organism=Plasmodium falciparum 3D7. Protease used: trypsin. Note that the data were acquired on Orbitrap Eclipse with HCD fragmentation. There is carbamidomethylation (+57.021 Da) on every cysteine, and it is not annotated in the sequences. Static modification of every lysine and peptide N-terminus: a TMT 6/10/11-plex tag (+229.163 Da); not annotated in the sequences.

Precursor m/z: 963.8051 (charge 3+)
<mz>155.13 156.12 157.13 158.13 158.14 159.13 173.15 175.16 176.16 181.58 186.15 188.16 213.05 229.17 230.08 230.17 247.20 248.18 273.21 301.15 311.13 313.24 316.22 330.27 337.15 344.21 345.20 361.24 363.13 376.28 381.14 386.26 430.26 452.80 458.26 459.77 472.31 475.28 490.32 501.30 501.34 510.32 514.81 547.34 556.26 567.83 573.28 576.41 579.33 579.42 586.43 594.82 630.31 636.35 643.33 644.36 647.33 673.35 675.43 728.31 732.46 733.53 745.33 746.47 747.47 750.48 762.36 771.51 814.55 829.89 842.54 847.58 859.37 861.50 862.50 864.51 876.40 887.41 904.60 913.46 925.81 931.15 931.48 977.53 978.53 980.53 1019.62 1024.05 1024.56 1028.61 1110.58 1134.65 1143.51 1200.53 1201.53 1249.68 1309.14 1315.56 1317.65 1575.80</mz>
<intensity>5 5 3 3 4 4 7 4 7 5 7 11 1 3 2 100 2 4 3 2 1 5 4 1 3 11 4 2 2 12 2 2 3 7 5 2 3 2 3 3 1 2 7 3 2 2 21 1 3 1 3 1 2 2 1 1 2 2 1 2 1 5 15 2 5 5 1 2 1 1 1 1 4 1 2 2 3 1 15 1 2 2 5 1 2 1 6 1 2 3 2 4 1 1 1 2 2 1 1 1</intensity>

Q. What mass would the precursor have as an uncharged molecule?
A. The neutral mass is 2888.393 Da, from (m/z − 1.00728) × 3.

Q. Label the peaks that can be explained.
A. whole tag (230.17); a1 (316.22); b1 (344.21); y1 (376.28); a2 (430.26); y4++ (452.80); b2 (458.26); y5++ (510.32); b3-NH3 (556.26); y6++ (567.83); b3 (573.28); b4 (630.31); b8-H3PO4++ (643.33); int GDNK (644.36); b5-NH3 (728.31); y2 (733.53); b5 (745.33); y3 (847.58); b6 (859.37); y4 (904.60); precursor-H3PO4+++ (931.15); precursor-H3PO4+++ iso1 (931.48); y5 (1019.62); y12-H3PO4++ (1024.05); y12-H3PO4++ iso1 (1024.56); y6 (1134.65); y7 (1249.68); y10-H3PO4 (1575.80)

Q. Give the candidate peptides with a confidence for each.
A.
#1 NNDGDNKS(+79.97)QEDDDGNKK [99%]

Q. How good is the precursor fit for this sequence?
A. Error in ppm: -0.9 (calculated m/z 963.8060).

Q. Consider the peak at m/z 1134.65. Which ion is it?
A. That peak, m/z 1134.65, is y6: the last 6 residues (DDGNKK), charge 1+.

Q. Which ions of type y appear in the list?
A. y1, y2, y3, y4, y5, y6 and y7.

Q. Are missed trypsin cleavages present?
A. Cleavage did not occur after K7 and K16; the total is 2.